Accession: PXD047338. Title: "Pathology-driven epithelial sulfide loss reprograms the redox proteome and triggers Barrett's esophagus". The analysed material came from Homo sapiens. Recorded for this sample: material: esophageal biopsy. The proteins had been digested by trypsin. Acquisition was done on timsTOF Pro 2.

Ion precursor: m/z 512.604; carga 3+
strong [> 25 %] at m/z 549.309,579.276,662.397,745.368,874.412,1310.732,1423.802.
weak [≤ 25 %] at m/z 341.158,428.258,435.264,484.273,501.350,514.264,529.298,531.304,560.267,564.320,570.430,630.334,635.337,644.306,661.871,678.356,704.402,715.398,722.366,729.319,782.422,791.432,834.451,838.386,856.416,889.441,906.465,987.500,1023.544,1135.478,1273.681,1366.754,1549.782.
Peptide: KADTLTDEINFLR - 0.99
PTMs: none
Molecular formula: C67H110N18O23
Calculated mass: 1534.7991 Da
Intensity explained: 42%
Bond coverage: 6 of 12
Precursor neutral mass: 1534.790 Da
Cleavage: one end was not made by the enzyme
Order not fixed by the main ion series: K1-L5, F11-R13
Annotated peaks: y4 = 549.309, b7 = 745.368, b8 = 874.412, y5 = 662.397, y7 = 906.465, y6 = 791.432, b5 = 529.298, y7-17 = 889.441, y3 = 435.264, b8-18 = 856.416, b9 = 987.500, b6 = 630.334, y4-18 = 531.304